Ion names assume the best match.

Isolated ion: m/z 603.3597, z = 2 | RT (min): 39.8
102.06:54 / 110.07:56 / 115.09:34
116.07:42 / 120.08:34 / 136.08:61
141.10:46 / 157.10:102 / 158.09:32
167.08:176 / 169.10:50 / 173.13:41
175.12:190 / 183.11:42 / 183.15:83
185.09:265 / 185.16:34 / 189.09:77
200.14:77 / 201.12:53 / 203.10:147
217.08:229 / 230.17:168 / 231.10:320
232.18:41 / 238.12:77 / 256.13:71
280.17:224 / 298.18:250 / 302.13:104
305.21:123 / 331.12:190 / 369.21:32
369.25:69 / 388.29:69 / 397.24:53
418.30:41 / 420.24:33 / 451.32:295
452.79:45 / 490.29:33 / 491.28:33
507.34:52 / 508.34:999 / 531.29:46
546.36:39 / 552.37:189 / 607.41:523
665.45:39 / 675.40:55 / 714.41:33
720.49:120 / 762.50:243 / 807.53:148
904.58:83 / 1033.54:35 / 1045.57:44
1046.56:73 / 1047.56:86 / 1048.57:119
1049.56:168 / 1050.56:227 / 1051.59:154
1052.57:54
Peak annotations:
mz,ion
451.32,y1 +K(tmtpro)
508.34,y2 +G
607.41,y3 +V
720.49,y4 +L
807.53,y5 +S
904.58,y6 +P
452.79,y6 2+
231.10,b2 +TE
302.13,b3 +A
203.10,a2
238.12,int APS-H2O
256.13,int APS
280.17,int PSL-H2O
298.18,int PSL
369.21,int APSL
397.24,int PSLV
102.06,imm. E
305.21,intact tag
Match: TEAPSLVGK(tmtpro), 0.99
Mods: a TMTpro tag on K9
Calculated mass: 1204.6988 Da
Intensity explained: 47%
Bonds covered: 7 of 8

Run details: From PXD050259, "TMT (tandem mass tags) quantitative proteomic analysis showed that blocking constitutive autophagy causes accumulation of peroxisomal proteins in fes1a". The sample was obtained from Arabidopsis thaliana. The study asks how autophagy contributes to acquired thermotolerance in Arabidopsis lacking the HSP70 co-chaperone FES1a. atg7 and atg7 fes1a seedlings were heat-acclimated, exposed to lethal heat stress and allowed to recover for 24 h, with unstressed seedlings as controls, in three biological replicates. Proteomes were compared by TMT quantitative proteomics. The sample: material: seedlings; medium: MS solid medium. Protease for the digest: trypsin. Mass spectrometer Q Exactive HF, fragmentation HCD.